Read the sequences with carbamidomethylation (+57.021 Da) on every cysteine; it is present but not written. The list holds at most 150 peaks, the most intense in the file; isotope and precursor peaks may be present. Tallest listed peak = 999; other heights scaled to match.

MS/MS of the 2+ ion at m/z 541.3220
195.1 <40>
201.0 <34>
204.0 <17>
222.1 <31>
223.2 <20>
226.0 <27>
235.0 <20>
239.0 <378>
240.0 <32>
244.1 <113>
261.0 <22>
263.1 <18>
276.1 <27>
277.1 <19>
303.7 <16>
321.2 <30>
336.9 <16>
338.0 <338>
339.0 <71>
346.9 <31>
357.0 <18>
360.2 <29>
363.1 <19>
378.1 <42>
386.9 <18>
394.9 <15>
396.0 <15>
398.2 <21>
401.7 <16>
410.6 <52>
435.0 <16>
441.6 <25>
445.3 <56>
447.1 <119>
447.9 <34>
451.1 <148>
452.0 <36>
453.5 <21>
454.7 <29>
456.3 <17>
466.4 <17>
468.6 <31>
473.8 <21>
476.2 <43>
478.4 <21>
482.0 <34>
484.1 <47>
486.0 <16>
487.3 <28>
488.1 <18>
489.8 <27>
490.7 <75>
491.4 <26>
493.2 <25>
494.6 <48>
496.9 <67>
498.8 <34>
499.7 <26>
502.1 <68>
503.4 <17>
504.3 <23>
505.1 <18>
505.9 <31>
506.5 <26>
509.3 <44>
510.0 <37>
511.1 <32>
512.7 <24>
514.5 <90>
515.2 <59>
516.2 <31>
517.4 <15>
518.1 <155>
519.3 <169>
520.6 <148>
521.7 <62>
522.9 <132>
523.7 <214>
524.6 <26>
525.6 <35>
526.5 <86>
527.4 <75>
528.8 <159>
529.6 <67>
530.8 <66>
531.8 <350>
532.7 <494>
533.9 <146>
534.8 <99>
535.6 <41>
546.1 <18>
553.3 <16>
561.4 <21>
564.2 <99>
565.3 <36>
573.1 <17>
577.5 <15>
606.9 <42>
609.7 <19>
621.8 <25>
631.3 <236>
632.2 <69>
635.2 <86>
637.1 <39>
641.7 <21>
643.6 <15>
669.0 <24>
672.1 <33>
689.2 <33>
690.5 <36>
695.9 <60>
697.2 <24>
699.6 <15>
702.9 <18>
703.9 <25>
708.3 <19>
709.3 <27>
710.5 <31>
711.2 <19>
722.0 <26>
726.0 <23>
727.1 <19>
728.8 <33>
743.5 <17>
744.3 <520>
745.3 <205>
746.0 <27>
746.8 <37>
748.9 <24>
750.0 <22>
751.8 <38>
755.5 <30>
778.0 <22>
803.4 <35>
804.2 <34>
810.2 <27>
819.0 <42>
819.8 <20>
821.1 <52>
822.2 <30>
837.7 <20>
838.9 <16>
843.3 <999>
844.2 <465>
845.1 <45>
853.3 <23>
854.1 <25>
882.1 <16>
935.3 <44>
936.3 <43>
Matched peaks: 261.0 y2, 447.1 y4, 518.1 y5, 631.3 y6, 744.3 y7, 843.3 y8, 239.0 b2, 338.0 b3, 451.1 b4, 564.2 b5, 635.2 b6, 935.3 b9, 531.8 prec-H2O++, 447.9 y4 isotope, 452.0 b4 isotope, 565.3 b5 isotope, 632.2 y6 isotope, 745.3 y7 isotope, 844.2 y8 isotope
Candidate: THVILASVNK (confidence 99%)
PTMs: none
Theoretical neutral mass: 1080.6291 Da
Precursor error: +0.3 ppm
Cleavages seen: 7 of 9
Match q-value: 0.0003
Protein match: Proteasome subunit alpha type (KP509_06G076500, A0A8T2UHY3)

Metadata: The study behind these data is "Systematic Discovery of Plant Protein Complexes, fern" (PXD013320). The sample under study is from Ceratopteris richardii. Digestion protease: trypsin. Data acquired on Orbitrap Fusion. Low-resolution MS/MS; allow 0.5 m/z on fragment masses.